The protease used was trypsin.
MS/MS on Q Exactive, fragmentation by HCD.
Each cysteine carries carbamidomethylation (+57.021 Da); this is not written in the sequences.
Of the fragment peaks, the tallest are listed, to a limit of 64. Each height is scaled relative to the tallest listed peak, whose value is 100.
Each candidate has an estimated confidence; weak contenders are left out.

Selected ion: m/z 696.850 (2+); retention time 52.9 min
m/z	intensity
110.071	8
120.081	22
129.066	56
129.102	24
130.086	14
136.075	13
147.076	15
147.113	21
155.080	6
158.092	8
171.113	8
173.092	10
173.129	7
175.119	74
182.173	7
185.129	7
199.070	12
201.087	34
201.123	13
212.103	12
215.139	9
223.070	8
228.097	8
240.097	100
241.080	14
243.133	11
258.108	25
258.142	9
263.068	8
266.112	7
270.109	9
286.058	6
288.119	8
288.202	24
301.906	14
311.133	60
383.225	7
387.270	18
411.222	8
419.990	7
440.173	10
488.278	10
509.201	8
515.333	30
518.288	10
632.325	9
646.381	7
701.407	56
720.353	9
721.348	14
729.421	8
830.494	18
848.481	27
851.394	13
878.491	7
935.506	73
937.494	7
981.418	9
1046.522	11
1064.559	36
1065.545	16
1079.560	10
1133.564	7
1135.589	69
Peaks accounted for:
- 175.119: y1
- 288.202: y2
- 387.270: y3
- 515.333: y4
- 701.407: y5
- 848.481: y6
- 935.506: y7
- 1064.559: y8
- 1135.589: y9
- 632.325: y10++
- 258.108: b2
- 158.092: y1-NH3
- 240.097: b2-H2O
- 241.080: b2-NH3
- 311.133: b3-H2O
- 440.173: b4-H2O
- 173.092: int AE-CO
- 201.087: int AE
- 270.109: int AES-H2O
- 288.119: int AES
- 120.081: immonium F
Candidate: EQAESFWQVLR
ID confidence: very strong
Calculated monoisotopic mass: 1391.6834 Da; Explained intensity: 59%; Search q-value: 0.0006